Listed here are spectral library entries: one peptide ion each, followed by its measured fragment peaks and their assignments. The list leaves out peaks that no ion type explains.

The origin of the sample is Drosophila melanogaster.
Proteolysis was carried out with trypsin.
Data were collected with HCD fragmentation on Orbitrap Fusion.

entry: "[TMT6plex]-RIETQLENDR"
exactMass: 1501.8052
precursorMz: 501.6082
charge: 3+
mz: [158.092, 175.119, 193.639, 230.170, 290.146, 314.702, 404.188, 429.255, 482.328, 485.797, 533.231, 550.318, 607.340, 611.371, 646.315, 664.855, 712.418, 757.346, 774.374, 840.477, 857.504, 875.422]
relInt: [143, 1000, 114, 349, 571, 201, 251, 331, 273, 159, 414, 228, 124, 322, 409, 258, 147, 190, 126, 118, 121, 145]
ann: ["y1-NH3", "y1", "b1^2", "tag ion", "y2", "b3^2", "y3", "b5^2", "b2-NH3", "b6^2", "y4", "b7^2", "b8^2", "b3-NH3", "y5", "b9^2", "b4-NH3", "y6-NH3", "y6", "b5-NH3", "b5", "y7"]
Assignment confidence: 99%

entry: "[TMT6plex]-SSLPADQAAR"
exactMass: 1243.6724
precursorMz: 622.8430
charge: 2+
mz: [158.093, 175.119, 229.130, 230.170, 244.093, 246.156, 284.124, 289.208, 300.167, 315.130, 317.202, 376.240, 386.224, 404.235, 412.183, 427.242, 428.226, 445.252, 483.221, 489.325, 499.309, 517.320, 560.280, 613.840, 685.410, 711.344, 728.371, 800.438, 841.456, 928.492, 999.535]
relInt: [132, 443, 125, 414, 63, 54, 247, 104, 65, 40, 182, 112, 65, 451, 128, 110, 91, 1000, 68, 271, 66, 746, 41, 61, 160, 77, 337, 438, 60, 187, 52]
ann: ["y1-NH3", "y1", "y2-NH3", "tag ion", "internal DQ", "y2", "internal PAD", "a1", "y3-NH3", "internal ADQ", "b1", "a2", "b2-H2O", "b2", "internal PADQ", "y4-H2O", "y4-NH3", "y4", "internal PADQA", "a3", "b3-H2O", "b3", "y5", "prec-H2O^2", "b5", "y7-NH3", "y7", "b6", "y8", "b7", "b8"]
Assignment confidence: 99%

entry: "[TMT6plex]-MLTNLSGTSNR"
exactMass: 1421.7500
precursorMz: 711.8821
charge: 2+
mz: [158.092, 175.119, 230.170, 272.135, 289.162, 333.215, 359.167, 361.210, 446.300, 474.294, 534.263, 575.342, 621.295, 689.384, 702.877, 703.371, 734.379, 774.474, 802.469, 831.395, 848.422, 889.502, 946.523, 949.470, 1047.571, 1062.553]
relInt: [98, 356, 1000, 152, 66, 351, 77, 637, 99, 319, 107, 222, 184, 556, 155, 188, 123, 109, 269, 68, 186, 163, 129, 344, 67, 376]
ann: ["y1-NH3", "y1", "tag ion", "y2-NH3", "y2", "a1", "y3-NH3", "b1", "a2", "b2", "y5", "b3", "y6", "b4", "prec-H2O^2", "prec-NH3^2", "y7", "a5", "b5", "y8-NH3", "y8", "b6", "b7", "y9", "b8", "y10"]
Assignment confidence: 99%

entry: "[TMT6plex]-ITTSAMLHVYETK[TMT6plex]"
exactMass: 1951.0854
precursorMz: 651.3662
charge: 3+
mz: [136.075, 209.139, 230.170, 237.134, 251.149, 315.258, 343.253, 376.275, 444.301, 477.322, 503.280, 542.803, 545.348, 588.354, 592.338, 606.364, 614.369, 632.380, 675.422, 685.406, 703.417, 751.416, 769.427, 806.463, 834.457, 868.495, 919.546, 947.541, 1005.554]
relInt: [33, 121, 368, 84, 44, 54, 122, 249, 47, 314, 44, 155, 43, 61, 36, 278, 63, 155, 66, 70, 699, 39, 940, 79, 1000, 410, 72, 792, 89]
ann: ["imm(Y)", "internal HV-CO", "tag ion", "internal HV", "internal LH", "a1", "b1", "y1", "b2", "y2", "y6^2", "b8^2", "b3", "y3-H2O", "b9^2", "y3", "b4-H2O", "b4", "a5", "b5-H2O", "b5", "y4-H2O", "y4", "a6", "b6", "y5", "a7", "b7", "y6"]
Assignment confidence: 99%

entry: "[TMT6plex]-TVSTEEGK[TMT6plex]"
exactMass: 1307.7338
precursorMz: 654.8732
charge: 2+
mz: [230.170, 303.222, 331.217, 376.275, 402.291, 412.275, 430.286, 433.296, 489.323, 517.318, 562.339, 590.370, 600.355, 618.365, 645.869, 691.382, 719.413, 747.408, 792.429, 848.456, 876.451, 879.461, 933.472, 978.530]
relInt: [1000, 214, 588, 144, 151, 59, 337, 476, 45, 216, 296, 54, 50, 129, 179, 175, 82, 247, 196, 71, 219, 444, 74, 259]
ann: ["tag ion", "a1", "b1", "y1", "a2", "b2-H2O", "b2", "y2", "a3", "b3", "y3", "a4", "b4-H2O", "b4", "prec-H2O^2", "y4", "a5", "b5", "y5", "a6", "b6", "y6", "b7", "y7"]
Assignment confidence: 99%